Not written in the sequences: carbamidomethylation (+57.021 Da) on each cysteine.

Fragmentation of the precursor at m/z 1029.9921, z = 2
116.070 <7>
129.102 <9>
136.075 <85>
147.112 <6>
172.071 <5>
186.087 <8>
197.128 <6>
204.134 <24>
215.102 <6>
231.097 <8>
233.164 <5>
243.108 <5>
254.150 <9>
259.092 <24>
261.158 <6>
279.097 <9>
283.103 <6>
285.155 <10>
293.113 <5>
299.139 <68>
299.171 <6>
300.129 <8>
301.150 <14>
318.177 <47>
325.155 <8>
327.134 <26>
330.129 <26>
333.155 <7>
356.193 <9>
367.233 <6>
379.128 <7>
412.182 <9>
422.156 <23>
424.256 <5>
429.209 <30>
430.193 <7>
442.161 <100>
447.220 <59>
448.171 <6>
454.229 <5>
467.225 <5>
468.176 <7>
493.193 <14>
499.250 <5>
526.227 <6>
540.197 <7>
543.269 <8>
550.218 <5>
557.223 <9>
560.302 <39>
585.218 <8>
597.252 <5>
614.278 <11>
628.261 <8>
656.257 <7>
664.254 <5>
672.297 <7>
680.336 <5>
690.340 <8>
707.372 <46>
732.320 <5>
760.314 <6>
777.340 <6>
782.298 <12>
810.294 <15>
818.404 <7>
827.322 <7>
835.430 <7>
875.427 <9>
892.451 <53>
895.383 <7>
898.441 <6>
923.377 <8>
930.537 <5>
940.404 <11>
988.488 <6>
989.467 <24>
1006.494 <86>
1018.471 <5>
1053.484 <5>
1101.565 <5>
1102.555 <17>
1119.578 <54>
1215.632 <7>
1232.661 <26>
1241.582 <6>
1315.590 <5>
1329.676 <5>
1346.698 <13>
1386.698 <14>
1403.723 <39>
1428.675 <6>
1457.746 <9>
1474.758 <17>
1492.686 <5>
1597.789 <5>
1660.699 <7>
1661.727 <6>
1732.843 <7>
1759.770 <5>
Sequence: YYDE[Methyl]AGNLINGQFIENGK
P(correct): 90%
Measured neutral mass: 2057.970 Da
Order not fixed by the main ion series: none
Identified fragments: 129.102 y_1-H2O, 136.075 immonium Y, 147.112 y_1, 172.071 internal-GN, 186.087 internal-GQ, 204.134 y_2, 215.102 internal-E[Methyl]A, 231.097 internal-DE[Methyl]-CO, 233.164 internal-FI-CO, 243.108 internal-AGN, 259.092 internal-DE[Methyl], 261.158 internal-FI, 279.097 internal-YD, 285.155 internal-GNL, 299.139 a_2, 300.129 internal-NGQ, 301.150 y_3-NH3, 318.177 y_3, 327.134 b_2, 330.129 internal-DE[Methyl]A, 333.155 internal-GQF, 356.193 internal-AGNL, 422.156 internal-YDE[Methyl], 429.209 y_4-H2O, 430.193 y_4-NH3, 442.161 b_3, 447.220 y_4, 493.193 internal-YDE[Methyl]A, 557.223 a_4, 560.302 y_5, 585.218 b_4, 628.261 a_5, 656.257 b_5, 690.340 y_6-NH3, 707.372 y_6, 810.294 b_7-NH3, 818.404 y_7-NH3, 827.322 b_7, 835.430 y_7, 875.427 y_8-NH3, 892.451 y_8, 923.377 b_8-NH3, 940.404 b_8, 988.488 y_9-H2O, 989.467 y_9-NH3, 1006.494 y_9, 1053.484 b_9, 1101.565 y_10-H2O, 1102.555 y_10-NH3, 1119.578 y_10, 1215.632 y_11-NH3, 1232.661 y_11, 1329.676 y_12-NH3, 1346.698 y_12, 1386.698 y_13-NH3, 1403.723 y_13, 1457.746 y_14-NH3, 1474.758 y_14, 1732.843 y_16

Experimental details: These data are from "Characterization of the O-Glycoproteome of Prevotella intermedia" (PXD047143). Organism of origin: Prevotella intermedia ATCC 25611 = DSM 20706. Sample details: strain: ATCC 25611. Digested with trypsin. Acquisition was done on Orbitrap Fusion Lumos.